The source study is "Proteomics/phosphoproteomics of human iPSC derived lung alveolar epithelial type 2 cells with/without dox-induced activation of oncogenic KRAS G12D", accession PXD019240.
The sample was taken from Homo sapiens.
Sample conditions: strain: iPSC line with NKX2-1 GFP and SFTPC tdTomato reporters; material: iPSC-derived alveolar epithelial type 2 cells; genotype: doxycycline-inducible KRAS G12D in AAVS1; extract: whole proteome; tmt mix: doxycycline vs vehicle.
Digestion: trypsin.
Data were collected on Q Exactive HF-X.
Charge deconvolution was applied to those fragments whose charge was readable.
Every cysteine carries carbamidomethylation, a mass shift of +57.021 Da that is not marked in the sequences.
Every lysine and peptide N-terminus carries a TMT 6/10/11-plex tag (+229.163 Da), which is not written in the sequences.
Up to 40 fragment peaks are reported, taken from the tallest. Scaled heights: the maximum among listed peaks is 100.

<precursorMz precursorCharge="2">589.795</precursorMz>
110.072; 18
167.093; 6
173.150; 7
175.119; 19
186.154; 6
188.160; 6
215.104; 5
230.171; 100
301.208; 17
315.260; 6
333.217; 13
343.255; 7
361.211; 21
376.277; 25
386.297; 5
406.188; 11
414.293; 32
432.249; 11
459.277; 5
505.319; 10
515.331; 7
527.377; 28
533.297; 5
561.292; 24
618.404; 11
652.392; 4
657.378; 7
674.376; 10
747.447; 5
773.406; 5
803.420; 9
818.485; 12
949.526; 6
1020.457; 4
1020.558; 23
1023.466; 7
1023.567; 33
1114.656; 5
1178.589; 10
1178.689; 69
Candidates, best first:
1. LWEDCAR - moderate, 80%
2. anything else - very low, 20%
Precursor neutral mass: 1177.575 Da
Peak labels:
  175.119 y_1
  406.188 y_3
  343.255 b_1
  773.406 b_4
  315.260 a_1
  1178.589 precursor
  230.171 intact tag